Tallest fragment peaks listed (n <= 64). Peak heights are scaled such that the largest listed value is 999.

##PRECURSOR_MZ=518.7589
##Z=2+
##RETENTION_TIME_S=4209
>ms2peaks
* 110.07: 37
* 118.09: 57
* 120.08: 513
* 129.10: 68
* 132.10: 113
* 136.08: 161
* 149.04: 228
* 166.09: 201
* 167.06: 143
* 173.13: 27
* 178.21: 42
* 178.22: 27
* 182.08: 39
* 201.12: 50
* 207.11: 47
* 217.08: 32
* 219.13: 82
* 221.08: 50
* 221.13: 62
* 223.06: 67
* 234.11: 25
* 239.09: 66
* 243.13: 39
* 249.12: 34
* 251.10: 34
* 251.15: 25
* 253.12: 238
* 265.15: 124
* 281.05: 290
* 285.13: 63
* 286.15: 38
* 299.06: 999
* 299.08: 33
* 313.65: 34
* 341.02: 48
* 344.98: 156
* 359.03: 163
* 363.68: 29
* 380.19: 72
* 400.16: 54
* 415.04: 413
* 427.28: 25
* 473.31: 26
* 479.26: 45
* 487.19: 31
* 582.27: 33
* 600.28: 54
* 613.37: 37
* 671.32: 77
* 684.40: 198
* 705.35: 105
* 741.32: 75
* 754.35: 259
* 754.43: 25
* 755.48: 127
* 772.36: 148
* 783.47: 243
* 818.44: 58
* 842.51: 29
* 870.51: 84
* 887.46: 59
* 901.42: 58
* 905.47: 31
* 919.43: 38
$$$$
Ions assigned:
| m/z | ion |
|---|---|
| 118.09 | y1 |
| 265.15 | y2 |
| 285.13 | b2 |
| 400.16 | b3 |
| 487.19 | b4 |
| 600.28 | b5 |
| 671.32 | b6 |
| 772.36 | b7 |
| 919.43 | b8 |
| 582.27 | b5-H2O |
| 754.35 | b7-H2O |
| 901.42 | b8-H2O |
| 110.07 | Imm-H |
| 120.08 | Imm-F |
Interpretation: FHDSLATFV
Certainty: very high
Chemical formula: C49H69N11O14
Calculated mass: 1035.5025 Da
Matched intensity: 22%
Cleavages seen: 7 of 8
Measured neutral mass: 1035.503 Da

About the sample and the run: The sample was obtained from Homo sapiens. The sample: extract: HLA-I bound peptides (immunoprecipitation). These are peptides measured without any protease digest. Instrument: Orbitrap Fusion Lumos; fragmentation: HCD.